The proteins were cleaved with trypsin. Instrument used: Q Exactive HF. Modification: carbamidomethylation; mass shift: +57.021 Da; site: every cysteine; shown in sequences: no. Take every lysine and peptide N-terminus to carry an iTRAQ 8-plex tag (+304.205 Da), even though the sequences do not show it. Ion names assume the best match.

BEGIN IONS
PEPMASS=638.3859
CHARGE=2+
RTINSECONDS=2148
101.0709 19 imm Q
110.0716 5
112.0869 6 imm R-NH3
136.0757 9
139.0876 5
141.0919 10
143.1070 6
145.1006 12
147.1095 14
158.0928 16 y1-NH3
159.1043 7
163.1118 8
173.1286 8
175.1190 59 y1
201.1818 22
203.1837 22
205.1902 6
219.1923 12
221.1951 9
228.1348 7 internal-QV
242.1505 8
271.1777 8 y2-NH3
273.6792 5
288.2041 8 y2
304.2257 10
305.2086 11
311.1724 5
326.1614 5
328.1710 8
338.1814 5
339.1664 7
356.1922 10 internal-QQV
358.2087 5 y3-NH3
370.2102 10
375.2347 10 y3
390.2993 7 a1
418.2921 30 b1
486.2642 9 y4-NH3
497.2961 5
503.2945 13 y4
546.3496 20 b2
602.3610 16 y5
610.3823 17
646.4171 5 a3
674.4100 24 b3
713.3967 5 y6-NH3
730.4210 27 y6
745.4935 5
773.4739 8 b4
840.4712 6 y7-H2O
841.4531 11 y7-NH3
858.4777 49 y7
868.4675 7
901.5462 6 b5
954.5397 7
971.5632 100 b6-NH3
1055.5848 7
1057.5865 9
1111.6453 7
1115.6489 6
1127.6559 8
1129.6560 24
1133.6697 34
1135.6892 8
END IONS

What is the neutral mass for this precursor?
In daltons, 1274.757, from (m/z − 1.00728) × 2.

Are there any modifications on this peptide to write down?
No modification to report.

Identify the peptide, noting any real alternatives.
LQQVQSLR (confidence 0.99)

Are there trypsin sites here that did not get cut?
There are none.

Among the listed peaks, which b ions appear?
b1, b2, b3, b4 and b5.

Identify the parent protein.
DNA fragmentation factor subunit alpha (A0A8C2S077), residues 341 to 348 (other genes whose proteins hold it: 1).